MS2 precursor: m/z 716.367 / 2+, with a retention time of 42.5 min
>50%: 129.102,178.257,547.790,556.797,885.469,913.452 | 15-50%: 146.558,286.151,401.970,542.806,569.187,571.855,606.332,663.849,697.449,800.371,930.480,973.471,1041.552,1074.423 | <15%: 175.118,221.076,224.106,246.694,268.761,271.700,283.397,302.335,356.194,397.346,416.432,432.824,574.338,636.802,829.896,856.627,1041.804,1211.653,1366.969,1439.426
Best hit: REPMQTGIKAVDS (confidence 99%)
Modifications: none
Formula: C59H102N18O21S
Calculated monoisotopic mass: 1430.7188 Da
Explained intensity: 41%
Backbone bonds with an ion: 7 of 12
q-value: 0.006
Source protein: ATP synthase F(1) complex subunit alpha, mitochondrial (ATP5F1A, P25705)
Protein positions: 186-198
Organism: Homo sapiens
Interpreted peaks:
- y2, 221.076
- b2, 286.151
- b10-H2O++, 547.790
- b10++, 556.797
- b11++, 606.332
- b12++, 663.849
- b7, 800.371
- b8, 913.452
- b9, 1041.552
- b11, 1211.653

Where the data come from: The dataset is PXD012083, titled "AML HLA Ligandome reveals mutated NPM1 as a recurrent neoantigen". The specimen is from Homo sapiens. Recorded for this sample: clinical group: acute myeloid leukemia; extract: HLA-bound peptides (immunoprecipitation). The spectra come from peptides that were not subjected to protease digestion. Fragmentation technique: HCD.